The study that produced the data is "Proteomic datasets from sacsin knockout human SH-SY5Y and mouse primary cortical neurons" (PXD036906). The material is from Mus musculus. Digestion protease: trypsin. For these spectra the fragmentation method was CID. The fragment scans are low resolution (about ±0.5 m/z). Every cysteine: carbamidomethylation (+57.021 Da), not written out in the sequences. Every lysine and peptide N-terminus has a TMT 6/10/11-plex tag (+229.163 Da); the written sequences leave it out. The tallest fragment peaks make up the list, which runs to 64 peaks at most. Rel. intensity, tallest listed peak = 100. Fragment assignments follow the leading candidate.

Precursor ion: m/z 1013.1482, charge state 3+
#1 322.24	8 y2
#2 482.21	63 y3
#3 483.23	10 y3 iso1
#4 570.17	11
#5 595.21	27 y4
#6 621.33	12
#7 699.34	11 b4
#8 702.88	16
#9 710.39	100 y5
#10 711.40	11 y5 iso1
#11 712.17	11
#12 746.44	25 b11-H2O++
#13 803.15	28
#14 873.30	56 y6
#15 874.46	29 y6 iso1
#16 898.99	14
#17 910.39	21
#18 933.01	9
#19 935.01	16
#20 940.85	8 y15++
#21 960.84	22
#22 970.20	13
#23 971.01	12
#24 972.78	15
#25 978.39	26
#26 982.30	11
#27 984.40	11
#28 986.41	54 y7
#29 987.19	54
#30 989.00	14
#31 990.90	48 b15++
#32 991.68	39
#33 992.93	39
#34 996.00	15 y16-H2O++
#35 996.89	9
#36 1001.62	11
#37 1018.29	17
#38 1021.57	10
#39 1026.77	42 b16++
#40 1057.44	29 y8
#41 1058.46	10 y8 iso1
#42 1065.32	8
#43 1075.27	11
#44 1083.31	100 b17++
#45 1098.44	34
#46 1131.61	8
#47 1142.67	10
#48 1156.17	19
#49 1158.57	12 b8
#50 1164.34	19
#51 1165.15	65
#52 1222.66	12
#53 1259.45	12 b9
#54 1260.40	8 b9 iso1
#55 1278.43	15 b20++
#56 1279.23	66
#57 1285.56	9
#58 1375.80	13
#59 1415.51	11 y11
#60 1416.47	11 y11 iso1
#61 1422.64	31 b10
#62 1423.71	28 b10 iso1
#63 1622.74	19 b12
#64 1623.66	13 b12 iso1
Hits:
#1 QLVENTDETYSIDNEALYDICFR (prob. 0.99)
Modifications: only the fixed ones; Precursor mass error: +0.1 ppm; Protein match: Tubulin beta-2A chain (Tubb2a, Q7TMM9); Protein's organism: Mus musculus; Termini: one end was not made by the enzyme